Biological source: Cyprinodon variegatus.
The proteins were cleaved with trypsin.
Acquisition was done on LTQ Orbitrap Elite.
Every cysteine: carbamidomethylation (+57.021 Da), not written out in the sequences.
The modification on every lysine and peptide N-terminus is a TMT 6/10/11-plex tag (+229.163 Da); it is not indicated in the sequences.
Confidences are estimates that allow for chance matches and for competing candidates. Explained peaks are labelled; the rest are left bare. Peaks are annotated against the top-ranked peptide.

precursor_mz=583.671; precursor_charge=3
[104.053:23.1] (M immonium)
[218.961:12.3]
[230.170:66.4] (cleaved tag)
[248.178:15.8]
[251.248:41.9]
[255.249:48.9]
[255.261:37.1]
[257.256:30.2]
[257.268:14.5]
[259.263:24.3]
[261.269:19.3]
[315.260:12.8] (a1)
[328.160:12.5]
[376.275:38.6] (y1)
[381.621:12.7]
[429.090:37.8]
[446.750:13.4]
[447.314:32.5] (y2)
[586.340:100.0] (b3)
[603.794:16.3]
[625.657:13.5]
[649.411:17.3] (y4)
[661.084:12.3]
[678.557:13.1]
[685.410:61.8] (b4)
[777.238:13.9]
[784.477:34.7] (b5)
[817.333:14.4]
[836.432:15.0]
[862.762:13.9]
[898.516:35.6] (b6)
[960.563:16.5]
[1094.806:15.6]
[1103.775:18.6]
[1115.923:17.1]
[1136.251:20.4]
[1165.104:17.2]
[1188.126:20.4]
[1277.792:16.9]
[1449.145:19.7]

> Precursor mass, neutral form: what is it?
Result 1747.991 Da; calc: (m/z − 1.00728) × 3.

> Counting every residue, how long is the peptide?
12 residues long.

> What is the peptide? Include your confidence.
IQDVVNMATTAK (prob. 99%)

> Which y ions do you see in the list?
y1, y2 and y4.

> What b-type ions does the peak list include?
b3, b4, b5 and b6.

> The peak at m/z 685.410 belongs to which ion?
The signal at m/z 685.410 is annotated b4: the first 4 residues (IQDV), charge 1+.

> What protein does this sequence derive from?
Ubiquinone biosynthesis protein (A0A3Q2D909), residues 283 to 294 (not unique: other genes encoding it, 1).